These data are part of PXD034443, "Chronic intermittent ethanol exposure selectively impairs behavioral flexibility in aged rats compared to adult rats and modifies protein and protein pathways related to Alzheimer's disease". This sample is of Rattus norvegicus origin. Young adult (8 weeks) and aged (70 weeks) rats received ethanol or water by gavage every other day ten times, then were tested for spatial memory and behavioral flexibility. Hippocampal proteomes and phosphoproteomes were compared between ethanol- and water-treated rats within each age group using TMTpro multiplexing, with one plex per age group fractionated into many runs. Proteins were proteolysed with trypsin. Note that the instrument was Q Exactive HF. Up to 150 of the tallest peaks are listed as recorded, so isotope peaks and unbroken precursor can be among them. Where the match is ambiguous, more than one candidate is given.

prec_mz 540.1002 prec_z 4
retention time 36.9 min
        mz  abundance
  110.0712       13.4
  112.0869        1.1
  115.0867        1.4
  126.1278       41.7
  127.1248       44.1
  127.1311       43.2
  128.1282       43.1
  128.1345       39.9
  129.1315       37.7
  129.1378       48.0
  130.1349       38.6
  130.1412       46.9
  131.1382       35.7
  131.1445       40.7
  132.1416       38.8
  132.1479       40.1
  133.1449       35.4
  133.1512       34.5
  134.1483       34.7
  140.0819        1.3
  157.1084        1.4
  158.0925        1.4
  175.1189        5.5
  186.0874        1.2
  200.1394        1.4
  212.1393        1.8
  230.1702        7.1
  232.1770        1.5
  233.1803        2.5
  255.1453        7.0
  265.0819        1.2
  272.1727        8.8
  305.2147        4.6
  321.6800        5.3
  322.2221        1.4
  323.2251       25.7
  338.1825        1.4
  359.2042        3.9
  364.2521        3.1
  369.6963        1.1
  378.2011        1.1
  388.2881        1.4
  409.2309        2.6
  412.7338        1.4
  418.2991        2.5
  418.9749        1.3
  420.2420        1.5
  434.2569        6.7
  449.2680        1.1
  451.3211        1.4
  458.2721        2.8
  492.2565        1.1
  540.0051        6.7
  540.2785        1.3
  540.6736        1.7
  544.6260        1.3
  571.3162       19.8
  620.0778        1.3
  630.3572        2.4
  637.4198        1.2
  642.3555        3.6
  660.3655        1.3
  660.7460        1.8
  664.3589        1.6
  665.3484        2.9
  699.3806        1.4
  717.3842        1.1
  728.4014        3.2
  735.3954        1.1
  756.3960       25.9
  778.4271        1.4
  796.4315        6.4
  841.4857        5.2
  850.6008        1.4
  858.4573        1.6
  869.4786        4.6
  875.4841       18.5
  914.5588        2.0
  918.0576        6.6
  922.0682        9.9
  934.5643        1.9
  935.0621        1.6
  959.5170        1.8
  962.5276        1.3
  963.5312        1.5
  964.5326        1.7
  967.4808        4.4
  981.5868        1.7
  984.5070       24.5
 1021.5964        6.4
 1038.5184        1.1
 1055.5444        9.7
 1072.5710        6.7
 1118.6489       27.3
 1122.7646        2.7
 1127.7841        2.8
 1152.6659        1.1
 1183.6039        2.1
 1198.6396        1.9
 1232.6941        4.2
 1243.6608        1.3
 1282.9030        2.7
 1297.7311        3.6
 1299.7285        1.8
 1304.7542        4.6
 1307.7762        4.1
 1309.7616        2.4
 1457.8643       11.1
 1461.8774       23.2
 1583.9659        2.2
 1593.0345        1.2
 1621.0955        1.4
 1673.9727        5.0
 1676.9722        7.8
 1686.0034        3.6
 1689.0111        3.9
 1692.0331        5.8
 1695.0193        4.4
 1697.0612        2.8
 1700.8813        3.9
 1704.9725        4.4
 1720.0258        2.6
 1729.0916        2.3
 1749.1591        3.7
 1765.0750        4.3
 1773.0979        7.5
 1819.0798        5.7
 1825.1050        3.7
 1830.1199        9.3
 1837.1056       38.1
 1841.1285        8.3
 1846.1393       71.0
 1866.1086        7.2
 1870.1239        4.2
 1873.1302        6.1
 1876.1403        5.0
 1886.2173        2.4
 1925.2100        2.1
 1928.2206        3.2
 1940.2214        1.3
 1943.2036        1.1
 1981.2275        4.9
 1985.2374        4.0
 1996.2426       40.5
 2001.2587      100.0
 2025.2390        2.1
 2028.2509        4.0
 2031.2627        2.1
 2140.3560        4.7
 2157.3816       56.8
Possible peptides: {"[TMTpro]-LK[TMTpro]K[TMTpro]PLQQHPR": "90%"}
Modifications: a TMTpro tag on the N-terminus, a TMTpro tag on K2 and a TMTpro tag on K3
Molecular formula: C80[13C]21H172N22[15N]6O22
Monoisotopic mass: 2156.3728 Da
Precursor error: -0.5 ppm
Share of listed intensity explained: 52%
Cleavages seen: 9 of 9
Neutral mass: 2156.372 Da
Order not fixed by the main ion series: none
Fragment assignments: 175.1189 = y1+, 272.1727 = y2+, 409.2309 = y3+, 665.3484 = y5+, 778.4271 = y6+, 875.4841 = y7+, 1307.7762 = y8+, 418.2991 = b1+, 850.6008 = b2+, 1282.9030 = b3+, 1621.0955 = b6+, 1749.1591 = b7+, 1886.2173 = b8+, 157.1084 = y1-H2O+, 158.0925 = y1-NH3+, 255.1453 = y2-NH3+, 858.4573 = y7-NH3+, 2157.3816 = parent+, 110.0712 = immonium H, 112.0869 = immonium R-NH3, 305.2147 = intact tag, 126.1278 = reporter, 127.1248 = reporter, 127.1311 = reporter, 128.1282 = reporter, 128.1345 = reporter, 129.1315 = reporter, 129.1378 = reporter, 130.1349 = reporter, 130.1412 = reporter, 131.1382 = reporter, 131.1445 = reporter, 132.1416 = reporter, 132.1479 = reporter, 133.1449 = reporter, 133.1512 = reporter, 134.1483 = reporter